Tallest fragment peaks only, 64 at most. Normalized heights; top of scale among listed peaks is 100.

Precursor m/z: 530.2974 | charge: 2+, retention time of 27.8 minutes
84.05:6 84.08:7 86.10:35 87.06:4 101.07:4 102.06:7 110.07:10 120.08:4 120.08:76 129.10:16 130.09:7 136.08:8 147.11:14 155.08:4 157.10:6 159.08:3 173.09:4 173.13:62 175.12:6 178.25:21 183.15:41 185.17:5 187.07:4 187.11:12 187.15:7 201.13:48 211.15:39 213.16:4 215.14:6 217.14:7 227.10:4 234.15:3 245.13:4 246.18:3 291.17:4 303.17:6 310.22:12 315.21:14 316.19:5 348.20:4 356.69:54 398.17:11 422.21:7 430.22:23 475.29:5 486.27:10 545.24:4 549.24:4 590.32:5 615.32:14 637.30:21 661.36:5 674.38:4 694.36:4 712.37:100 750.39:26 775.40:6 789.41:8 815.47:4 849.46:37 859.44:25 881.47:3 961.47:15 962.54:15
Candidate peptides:
  PLVISQMGSK (high, 99%)
Modifications: none; Monoisotopic mass: 1058.5794 Da; Precursor mass error: +0.8 ppm; Matched intensity: 31%; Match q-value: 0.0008
What each peak is:
- 183.15: a2
- 211.15: b2
- 849.46: y8
- 86.10: L/I immonium
- 750.39: y7
- 637.30: y6
- 129.10: y1-H2O
- 962.54: y9
- 147.11: y1
- 310.22: b3
- 422.21: y4
- 84.08: K-NH3 immonium
- 130.09: y1-NH3
- 84.05: Q-NH3 immonium
- 101.07: Q immonium
- 291.17: y3
- 234.15: y2

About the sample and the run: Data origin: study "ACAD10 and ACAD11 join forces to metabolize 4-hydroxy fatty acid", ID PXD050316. Taxon: Homo sapiens. Conditions of this sample: material: cell lysate affinity pull-down; extract: anti-HA pull-down. Protease: trypsin. The fragmentation method was HCD, and the measurements were made on Orbitrap Fusion Lumos.